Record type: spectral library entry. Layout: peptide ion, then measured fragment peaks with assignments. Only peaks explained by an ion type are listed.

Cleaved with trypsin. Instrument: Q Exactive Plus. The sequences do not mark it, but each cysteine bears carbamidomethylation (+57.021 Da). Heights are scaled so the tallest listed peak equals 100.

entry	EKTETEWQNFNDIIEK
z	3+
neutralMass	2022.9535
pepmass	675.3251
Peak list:
147.113 35 [y1]
159.092 100 [imm W]
201.124 20 [DI-CO internal]
229.118 9 [DI internal]
231.097 13 [TE internal]
240.134 16 [b2-H2O]
258.144 18 [b2]
276.156 13 [y2]
343.161 10 [NDI internal]
389.238 17 [y3]
470.225 13 [b4-H2O]
617.347 15 [y5]
731.389 20 [y6]
878.452 15 [y7]
975.477 16 [y8-NH3]
992.503 51 [y8]
Match probability: 99%

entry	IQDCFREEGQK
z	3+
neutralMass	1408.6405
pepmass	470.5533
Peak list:
101.071 11 [imm Q]
102.055 7 [imm E]
120.081 7 [imm F]
129.102 86 [y1-H2O]
130.086 47 [y1-NH3]
133.043 4 [imm C(cam)]
147.113 100 [y1]
225.123 16 [b2-NH3]
242.149 15 [b2]
258.144 11 [y2-NH3]
332.193 13 [y3]
461.235 6 [y4]
518.730 7 [y8-NH3²⁺]
527.244 16 [y8²⁺]
584.755 34 [y9²⁺]
590.280 3 [y5]
639.782 14 [y10-H2O²⁺]
640.272 38 [y10-NH3²⁺]
648.784 20 [y10²⁺]
893.445 6 [y7]
Match probability: 99%

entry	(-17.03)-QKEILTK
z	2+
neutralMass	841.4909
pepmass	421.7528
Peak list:
74.061 11 [imm T]
84.045 8 [a1]
84.081 49 [imm K-NH3]
86.097 23 [imm L/I]
102.055 8 [imm E]
129.102 100 [y1-H2O]
130.086 23 [y1-NH3]
147.113 48 [y1]
197.128 3 [LT-H2O internal]
212.138 3 [a2]
215.138 10 [LT internal]
222.123 11 [b2-H2O]
223.107 4 [b2-NH3]
230.149 13 [y2-H2O]
240.134 36 [b2]
243.133 4 [EI internal]
248.160 56 [y2]
341.185 2 [a3]
351.165 18 [b3-H2O]
361.244 37 [y3]
369.176 32 [b3]
412.748 2 [p-H2O²⁺]
454.263 17 [a4]
464.251 3 [b4-H2O]
474.327 16 [y4]
482.259 27 [b4]
567.349 13 [a5]
585.363 4 [y5-H2O]
595.344 5 [b5]
603.370 21 [y5]
Match probability: 99%

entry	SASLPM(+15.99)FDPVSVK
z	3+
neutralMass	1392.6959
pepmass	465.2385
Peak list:
120.081 100 [imm F]
129.102 14 [y1-H2O]
130.086 9 [y1-NH3]
131.081 36 [a2]
147.112 15 [y1]
159.076 15 [b2]
228.098 7 [b3-H2O]
246.107 3 [b3]
246.181 3 [y2]
266.150 6 [PVS-H2O internal]
284.161 3 [PVS internal]
333.213 13 [y3]
341.181 6 [b4-H2O]
359.191 3 [b4]
392.164 2 [PM(+15.99)F internal]
456.243 3 [b5]
486.265 3 [y9-CH4SO²⁺]
507.192 15 [PM(+15.99)FD internal]
518.261 3 [y9²⁺]
529.334 36 [y5]
566.287 5 [y10-NH3²⁺]
791.425 10 [y7]
938.463 3 [y8]
Match probability: 99%